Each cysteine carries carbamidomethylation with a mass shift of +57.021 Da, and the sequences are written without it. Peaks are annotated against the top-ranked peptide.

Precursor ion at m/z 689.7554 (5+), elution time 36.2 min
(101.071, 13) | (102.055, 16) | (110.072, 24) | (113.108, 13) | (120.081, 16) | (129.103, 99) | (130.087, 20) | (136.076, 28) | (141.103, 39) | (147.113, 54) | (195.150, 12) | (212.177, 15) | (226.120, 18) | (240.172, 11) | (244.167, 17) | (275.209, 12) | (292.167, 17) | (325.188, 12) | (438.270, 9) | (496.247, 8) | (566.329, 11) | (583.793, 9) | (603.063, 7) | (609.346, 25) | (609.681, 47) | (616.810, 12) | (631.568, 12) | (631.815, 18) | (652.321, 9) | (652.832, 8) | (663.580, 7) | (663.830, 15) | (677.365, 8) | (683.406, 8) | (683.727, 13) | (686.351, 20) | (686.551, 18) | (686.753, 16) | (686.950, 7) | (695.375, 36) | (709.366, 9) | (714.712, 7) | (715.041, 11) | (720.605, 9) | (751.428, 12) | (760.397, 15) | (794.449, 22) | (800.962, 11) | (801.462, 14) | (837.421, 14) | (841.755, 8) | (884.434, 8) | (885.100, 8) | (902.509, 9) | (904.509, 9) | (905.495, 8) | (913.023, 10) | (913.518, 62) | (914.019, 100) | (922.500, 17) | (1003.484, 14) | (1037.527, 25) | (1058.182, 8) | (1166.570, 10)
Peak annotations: y1 = 147.113; y2 = 275.209; y3 = 438.270; y4 = 566.329; y5 = 695.375; y6 = 794.449; y7 = 922.500; y8 = 1037.527; y9 = 1166.570; y9++ = 583.793; b10++ = 616.810; b11++ = 652.321; b14++ = 837.421; b18+++ = 714.712; b19+++ = 760.397; b21+++ = 841.755; b22+++ = 884.434; y1-H2O = 129.103; y1-NH3 = 130.087; y5-H2O = 677.365; a1 = 101.071; p-NH3^5 = 686.351; imm. E = 102.055; imm. H = 110.072; imm. F = 120.081; imm. Y = 136.076; p-NH3^5 isotope = 686.551; p-NH3^5 2nd isotope = 686.753; p-NH3^5 3rd isotope = 686.950; b18+++ isotope = 715.041
Call: QREFESRLADALQELRAQHEDQVEQYKK
Reliability: 90%
Other candidates: -
Modifications: none | Molecular formula: C147H234N46O50 | Theoretical neutral mass: 3443.7182 Da | Mass error: +6.5 ppm | Neutral mass: 3443.741 Da | Order not shown by the fragments: Q1-D10, L12-E14, L15-Q18

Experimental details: Species of origin: Homo sapiens. Proteolysis: trypsin. How were the ions fragmented? By HCD.